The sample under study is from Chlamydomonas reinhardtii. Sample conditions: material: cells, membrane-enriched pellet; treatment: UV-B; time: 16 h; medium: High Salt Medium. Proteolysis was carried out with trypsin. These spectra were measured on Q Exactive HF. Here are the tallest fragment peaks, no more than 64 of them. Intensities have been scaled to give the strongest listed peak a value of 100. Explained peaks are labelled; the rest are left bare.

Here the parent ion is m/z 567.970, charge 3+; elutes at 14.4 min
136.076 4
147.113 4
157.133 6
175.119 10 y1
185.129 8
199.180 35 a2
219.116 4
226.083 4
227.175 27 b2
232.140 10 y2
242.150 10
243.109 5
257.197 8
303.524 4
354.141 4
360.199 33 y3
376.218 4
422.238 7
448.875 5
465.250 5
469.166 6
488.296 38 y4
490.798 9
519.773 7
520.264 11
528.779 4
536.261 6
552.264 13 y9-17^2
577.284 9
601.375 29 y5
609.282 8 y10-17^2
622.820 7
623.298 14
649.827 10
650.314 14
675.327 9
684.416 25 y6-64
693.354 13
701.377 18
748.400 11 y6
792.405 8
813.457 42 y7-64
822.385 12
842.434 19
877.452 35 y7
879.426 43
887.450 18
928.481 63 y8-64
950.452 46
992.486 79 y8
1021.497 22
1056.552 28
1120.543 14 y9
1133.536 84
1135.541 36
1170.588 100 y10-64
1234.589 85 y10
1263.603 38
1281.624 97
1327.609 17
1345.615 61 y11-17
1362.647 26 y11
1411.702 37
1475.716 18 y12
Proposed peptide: LLIQNQDEM[+15.9949]IKQGR
Chance of being right: 99%
Formula: C71H124N22O24S
Matched intensity: 51%
Bond coverage: 12 of 13
From protein: ADP,ATP carrier protein (ABT, P27080)
Neutral mass: 1700.888 Da
Stretches of unproven order: none